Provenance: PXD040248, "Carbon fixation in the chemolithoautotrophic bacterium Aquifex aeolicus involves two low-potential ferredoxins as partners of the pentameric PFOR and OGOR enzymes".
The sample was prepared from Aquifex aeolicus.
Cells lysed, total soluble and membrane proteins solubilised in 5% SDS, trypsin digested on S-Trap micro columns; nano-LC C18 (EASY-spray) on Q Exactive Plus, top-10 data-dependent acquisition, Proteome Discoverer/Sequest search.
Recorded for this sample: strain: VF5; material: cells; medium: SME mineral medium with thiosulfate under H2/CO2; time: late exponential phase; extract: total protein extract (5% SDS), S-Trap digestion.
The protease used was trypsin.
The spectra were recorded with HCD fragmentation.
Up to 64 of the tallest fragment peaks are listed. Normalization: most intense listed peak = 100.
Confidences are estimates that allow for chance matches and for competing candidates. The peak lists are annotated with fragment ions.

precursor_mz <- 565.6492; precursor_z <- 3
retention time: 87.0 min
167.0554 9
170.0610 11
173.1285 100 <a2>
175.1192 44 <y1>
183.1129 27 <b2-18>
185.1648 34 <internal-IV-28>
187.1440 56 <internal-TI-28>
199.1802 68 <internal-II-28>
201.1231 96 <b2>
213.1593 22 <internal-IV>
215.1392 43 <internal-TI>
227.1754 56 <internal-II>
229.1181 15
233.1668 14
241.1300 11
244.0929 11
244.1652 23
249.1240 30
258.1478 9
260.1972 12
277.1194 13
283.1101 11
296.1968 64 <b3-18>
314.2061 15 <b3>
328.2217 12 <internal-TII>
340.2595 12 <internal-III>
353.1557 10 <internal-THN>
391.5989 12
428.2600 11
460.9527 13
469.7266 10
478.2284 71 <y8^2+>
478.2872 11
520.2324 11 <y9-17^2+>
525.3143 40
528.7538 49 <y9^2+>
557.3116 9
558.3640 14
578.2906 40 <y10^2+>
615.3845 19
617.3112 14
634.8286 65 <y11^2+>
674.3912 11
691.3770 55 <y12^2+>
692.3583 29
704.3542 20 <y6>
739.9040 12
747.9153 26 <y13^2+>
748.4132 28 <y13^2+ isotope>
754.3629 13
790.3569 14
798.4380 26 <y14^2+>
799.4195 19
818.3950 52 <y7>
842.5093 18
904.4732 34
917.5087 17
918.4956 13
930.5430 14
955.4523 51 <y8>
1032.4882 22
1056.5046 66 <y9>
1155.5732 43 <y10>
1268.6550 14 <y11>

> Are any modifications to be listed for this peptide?
No modifications to list.

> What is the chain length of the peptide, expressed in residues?
Residue count: 15.

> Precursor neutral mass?
1693.926 Da = 3 × (m/z − 1.00728).

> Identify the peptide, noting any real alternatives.
VTIIIVTHNMQQAAR [0.99]

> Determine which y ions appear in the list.
y1, y6, y7, y8, y9, y10, y11, y12, y13 and y14.

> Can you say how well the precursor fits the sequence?
The calculated m/z comes out at 565.6505, for an error of -2.4 ppm.

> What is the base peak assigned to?
Ion: a2. m/z: 173.1285. Corresponds to the first 2 residues (VT), charge 1+, minus CO.